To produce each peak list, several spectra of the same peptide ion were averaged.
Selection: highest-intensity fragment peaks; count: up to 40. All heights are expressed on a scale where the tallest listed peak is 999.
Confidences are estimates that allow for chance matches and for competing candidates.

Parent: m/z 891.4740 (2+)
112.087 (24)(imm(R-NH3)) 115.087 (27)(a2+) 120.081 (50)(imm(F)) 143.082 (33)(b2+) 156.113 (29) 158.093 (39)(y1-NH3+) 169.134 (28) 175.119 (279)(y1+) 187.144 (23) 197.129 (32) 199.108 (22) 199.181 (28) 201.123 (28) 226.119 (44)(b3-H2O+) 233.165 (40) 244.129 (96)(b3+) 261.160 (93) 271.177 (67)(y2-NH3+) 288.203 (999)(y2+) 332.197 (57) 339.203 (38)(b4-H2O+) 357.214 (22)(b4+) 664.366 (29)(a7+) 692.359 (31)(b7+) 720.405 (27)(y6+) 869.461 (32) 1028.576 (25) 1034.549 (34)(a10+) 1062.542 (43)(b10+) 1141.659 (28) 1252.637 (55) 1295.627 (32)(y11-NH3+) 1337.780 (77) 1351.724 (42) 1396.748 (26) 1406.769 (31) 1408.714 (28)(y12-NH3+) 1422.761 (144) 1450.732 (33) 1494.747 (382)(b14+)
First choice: AATILAEQLEAFVDLR with a sodium ion in place of a proton (+21.982 Da); the site is not settled
Confidence: strong, 90%
From protein: DNA-directed RNA polymerase subunit alpha (rpoA, P0A7Z4)
Position in protein: 220-235

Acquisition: The sample is from Escherichia coli. Method used for fragmentation: HCD.